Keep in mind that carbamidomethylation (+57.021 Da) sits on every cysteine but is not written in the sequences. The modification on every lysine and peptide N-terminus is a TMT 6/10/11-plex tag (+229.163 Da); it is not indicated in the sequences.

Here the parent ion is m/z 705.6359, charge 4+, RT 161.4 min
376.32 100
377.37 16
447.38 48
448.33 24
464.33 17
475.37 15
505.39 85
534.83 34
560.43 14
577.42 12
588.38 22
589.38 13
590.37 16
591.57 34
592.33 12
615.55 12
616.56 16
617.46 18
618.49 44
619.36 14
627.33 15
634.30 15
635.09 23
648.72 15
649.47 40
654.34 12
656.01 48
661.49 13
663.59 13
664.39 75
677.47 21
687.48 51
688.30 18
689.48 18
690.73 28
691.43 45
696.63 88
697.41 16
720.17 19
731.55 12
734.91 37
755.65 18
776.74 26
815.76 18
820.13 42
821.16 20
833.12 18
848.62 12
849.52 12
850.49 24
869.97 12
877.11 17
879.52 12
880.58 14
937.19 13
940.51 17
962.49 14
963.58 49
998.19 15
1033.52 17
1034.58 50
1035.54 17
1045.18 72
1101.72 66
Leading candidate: LHDMVDQLEQILSVSELLEK + a sodium ion in place of a proton (+21.982 Da) (site open)
Estimated confidence: 0.90
Protein: NBAS subunit of NRZ tethering complex (NBAS, A2RRP1)
Location: 1033-1052
Taxon: Homo sapiens
Neutral mass: 2818.514 Da
Fragment assignments:
* 376.32 = y1+
* 377.37 = y1+ M+1
* 505.39 = y2+
* 534.83 = b7++ or y7++
* 577.42 = b3-H2O+
* 591.57 = b8++
* 618.49 = y3+
* 619.36 = y3+ M+1
* 635.09 = y9++
* 656.01 = b9++
* 691.43 = y10++
* 720.17 = b10++
* 731.55 = y4+
* 755.65 = y11++
* 776.74 = b11++
* 820.13 = y12++
* 833.12 = b12++
* 940.51 = b6+ or y14++
* 998.19 = y15++
* 1045.18 = b16++
* 1101.72 = b17++

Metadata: Source species: Homo sapiens. Peptides were produced with trypsin as the protease. Instrument used: Orbitrap Fusion Lumos. Fragmentation used: CID. Expect fragment mass errors of up to 0.5 m/z.